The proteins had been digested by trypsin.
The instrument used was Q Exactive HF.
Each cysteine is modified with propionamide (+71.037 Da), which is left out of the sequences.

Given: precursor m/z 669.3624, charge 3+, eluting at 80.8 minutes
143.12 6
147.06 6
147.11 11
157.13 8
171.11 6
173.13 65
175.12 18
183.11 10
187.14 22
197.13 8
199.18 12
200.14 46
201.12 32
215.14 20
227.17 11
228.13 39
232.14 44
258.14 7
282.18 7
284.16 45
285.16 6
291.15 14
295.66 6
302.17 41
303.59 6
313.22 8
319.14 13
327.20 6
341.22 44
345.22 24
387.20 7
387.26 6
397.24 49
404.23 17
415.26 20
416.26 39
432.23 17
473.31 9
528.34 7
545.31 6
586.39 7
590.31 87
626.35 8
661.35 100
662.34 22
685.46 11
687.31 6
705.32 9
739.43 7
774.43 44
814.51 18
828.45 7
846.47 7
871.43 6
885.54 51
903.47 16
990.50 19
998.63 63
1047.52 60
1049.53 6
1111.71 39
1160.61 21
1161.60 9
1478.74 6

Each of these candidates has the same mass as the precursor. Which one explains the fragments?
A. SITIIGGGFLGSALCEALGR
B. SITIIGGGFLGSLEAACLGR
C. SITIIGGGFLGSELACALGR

C, namely SITIIGGGFLGSELACALGR.

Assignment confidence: 99%
Peak annotations: 661.35 y6 | 590.31 y5 | 173.13 a2 | 1047.52 y10 | 397.24 b4-H2O | 284.16 b3-H2O | 774.43 y7 | 232.14 y2 | 302.17 b3 | 416.26 y4 | 201.12 b2 | 345.22 y3 | 187.14 IT-CO internal | 1160.61 y11 | 415.26 b4 | 215.14 IT internal | 990.50 y9 | 175.12 y1 | 903.47 y8 | 319.14 GGGF internal | 199.18 II-CO internal | 227.17 II internal | 183.11 b2-H2O | 197.13 IT-H2O internal | 528.34 b5 | 846.47 b9 | 828.45 b9-H2O | 258.14 LGS internal | 1478.74 y15 | 295.66 y5++ | 171.11 IG internal | 285.16 IGGG internal | 143.12 IG-CO internal
Likely interfering peptide: NLLLAEVINVIK (2+, m/z 669.92): 147.11 y1 | 228.13 b2 | 341.22 b3 | 473.31 y4 | 586.39 y5 | 685.46 y6 | 885.54 y8 | 998.63 y9 | 1111.71 y10